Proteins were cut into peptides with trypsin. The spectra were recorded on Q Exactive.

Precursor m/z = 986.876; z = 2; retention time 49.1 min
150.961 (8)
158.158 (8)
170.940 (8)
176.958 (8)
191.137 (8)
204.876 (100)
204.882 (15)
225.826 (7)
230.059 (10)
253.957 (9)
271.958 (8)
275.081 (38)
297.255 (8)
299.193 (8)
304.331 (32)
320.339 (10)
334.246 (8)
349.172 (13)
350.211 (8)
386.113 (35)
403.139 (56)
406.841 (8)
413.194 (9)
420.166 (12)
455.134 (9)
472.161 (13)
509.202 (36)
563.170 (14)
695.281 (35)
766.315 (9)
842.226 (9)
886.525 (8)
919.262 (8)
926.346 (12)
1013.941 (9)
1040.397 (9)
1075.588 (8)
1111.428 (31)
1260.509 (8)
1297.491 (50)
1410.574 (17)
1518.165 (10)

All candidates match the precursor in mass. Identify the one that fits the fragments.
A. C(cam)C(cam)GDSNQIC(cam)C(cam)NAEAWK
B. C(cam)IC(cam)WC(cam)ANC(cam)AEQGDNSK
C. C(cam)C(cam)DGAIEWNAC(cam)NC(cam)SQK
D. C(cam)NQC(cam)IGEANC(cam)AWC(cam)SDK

C(cam)NQC(cam)IGEANC(cam)AWC(cam)SDK, option D.

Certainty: near certain
Labelled peaks:
  275.081 b2
  349.172 y3
  386.113 b3-NH3
  403.139 b3
  509.202 y4
  563.170 b4
  695.281 y5
  766.315 y6
  926.346 y7
  1040.397 y8
  1111.428 y9
  1297.491 y11
  1410.574 y12